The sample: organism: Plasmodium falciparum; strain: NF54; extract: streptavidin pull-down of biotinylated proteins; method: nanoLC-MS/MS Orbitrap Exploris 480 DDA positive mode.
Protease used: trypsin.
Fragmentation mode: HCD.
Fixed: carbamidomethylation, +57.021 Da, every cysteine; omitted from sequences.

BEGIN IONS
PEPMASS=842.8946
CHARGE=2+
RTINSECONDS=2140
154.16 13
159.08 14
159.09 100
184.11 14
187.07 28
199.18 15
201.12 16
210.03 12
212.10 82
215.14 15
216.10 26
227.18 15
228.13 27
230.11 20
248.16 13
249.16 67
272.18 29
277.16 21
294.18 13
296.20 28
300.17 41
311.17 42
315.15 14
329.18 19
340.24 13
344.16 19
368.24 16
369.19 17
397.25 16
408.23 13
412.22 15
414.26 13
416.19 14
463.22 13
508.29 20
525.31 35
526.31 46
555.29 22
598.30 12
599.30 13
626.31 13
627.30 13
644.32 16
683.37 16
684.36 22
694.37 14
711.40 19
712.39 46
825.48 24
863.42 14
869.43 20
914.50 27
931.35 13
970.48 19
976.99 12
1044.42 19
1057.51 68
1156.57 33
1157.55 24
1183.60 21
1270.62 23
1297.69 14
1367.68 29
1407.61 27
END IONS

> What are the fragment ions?
294.18 = y2 +FK, 408.23 = y3 +N, 555.29 = y4 +F, 869.43 = y6 +WQ, 970.48 = y7 +T, 1057.51 = y8 +S, 1156.57 = y9 +V, 1270.62 = y10 +N, 1367.68 = y11 +P, 187.07 = b2 +GE, 277.16 = y2-NH3, 627.30 = y10-NH3^2, 159.08 = a2, 311.17 = int. PNV, 416.19 = int. TWQ, 159.09 = imm(W)

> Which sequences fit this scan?
GEMPNVSTWQFNFK (prob. 99%)

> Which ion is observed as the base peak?
m/z 159.09: imm(W), the immonium ion of tryptophan.

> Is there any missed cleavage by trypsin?
None present.

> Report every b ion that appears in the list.
b2.